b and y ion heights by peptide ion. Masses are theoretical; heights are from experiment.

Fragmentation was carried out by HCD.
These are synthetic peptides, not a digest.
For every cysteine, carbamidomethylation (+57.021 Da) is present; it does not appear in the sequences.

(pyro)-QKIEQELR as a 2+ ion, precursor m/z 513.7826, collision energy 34
    (674.347 1.00) = y5
    (240.134 0.77) = b2
    (787.431 0.61) = y6
    (545.304 0.53) = y4
    (353.218 0.37) = b3
    (288.203 0.34) = y2
    (417.246 0.24) = y3
    (175.119 0.18) = y1
    (482.261 0.09) = b4
    (458.267 0.03) = y7^2
    (610.320 0.02) = b5
    (739.362 0.02) = b6
    (394.219 0.01) = y6^2
    (852.446 0.01) = b7

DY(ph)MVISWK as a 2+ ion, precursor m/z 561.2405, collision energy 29
    (420.224 1.00) = y3
    (359.064 0.95) = b2
    (533.308 0.67) = y4
    (763.417 0.67) = y6
    (490.104 0.66) = b3
    (632.377 0.52) = y5
    (589.173 0.37) = b4
    (147.113 0.24) = y1
    (333.192 0.23) = y2
    (1006.447 0.07) = y7
    (702.257 0.06) = b5

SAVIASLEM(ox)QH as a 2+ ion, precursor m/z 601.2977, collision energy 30
    (258.145 1.00) = b3
    (831.367 0.80) = y7
    (760.329 0.56) = y6
    (944.451 0.32) = y8
    (159.076 0.31) = b2
    (371.229 0.23) = b4
    (560.213 0.21) = y4
    (431.171 0.18) = y3
    (673.297 0.17) = y5
    (156.077 0.07) = y1
    (442.266 0.06) = b5
    (284.135 0.05) = y2
    (1043.519 0.04) = y9
    (472.729 0.03) = y8^2
    (380.668 0.02) = y6^2
    (529.298 0.02) = b6

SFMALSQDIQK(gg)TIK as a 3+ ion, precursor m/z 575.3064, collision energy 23
    (745.406 1.00) = y12^2
    (679.886 0.41) = y11^2
    (235.108 0.26) = b2
    (644.367 0.19) = y10^2
    (587.825 0.15) = y9^2
    (366.148 0.05) = b3
    (731.441 0.05) = y5
    (437.185 0.04) = b4
    (959.552 0.04) = y7
    (147.113 0.03) = y1
    (1174.643 0.03) = y9
    (260.197 0.02) = y2
    (361.245 0.02) = y3
    (544.309 0.02) = y8^2
    (550.269 0.02) = b5
    (603.382 0.02) = y4
    (844.525 0.02) = y6
    (818.940 0.01) = y13^2
    (1087.611 0.01) = y8